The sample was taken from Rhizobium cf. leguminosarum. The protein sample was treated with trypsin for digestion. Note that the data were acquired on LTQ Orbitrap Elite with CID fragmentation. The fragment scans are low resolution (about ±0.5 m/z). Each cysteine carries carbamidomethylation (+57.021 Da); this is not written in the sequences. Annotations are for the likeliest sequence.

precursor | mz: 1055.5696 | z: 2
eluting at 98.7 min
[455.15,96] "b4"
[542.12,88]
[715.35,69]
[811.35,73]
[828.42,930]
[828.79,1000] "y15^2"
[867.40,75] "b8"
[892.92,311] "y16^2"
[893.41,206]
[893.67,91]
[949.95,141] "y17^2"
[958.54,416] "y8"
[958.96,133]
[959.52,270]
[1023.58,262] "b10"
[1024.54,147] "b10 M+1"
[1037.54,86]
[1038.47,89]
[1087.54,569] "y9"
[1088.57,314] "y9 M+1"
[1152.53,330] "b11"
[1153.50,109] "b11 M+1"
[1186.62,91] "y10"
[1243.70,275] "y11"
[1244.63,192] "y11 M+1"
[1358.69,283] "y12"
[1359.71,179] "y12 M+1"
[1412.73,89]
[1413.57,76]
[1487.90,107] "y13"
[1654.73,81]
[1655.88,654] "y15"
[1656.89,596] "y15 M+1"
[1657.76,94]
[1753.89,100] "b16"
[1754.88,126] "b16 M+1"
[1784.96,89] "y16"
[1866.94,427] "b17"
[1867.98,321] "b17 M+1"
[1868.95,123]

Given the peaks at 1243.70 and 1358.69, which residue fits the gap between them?
That is a gap of 114.99, so it matches aspartate (D) (residue mass 115.03).

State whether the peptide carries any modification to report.
None.

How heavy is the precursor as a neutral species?
It is 2109.125 Da, since (m/z − 1.00728) × 2 gives that value.

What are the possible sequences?
VIIEPAEDGVEPVEYLIPK (0.99)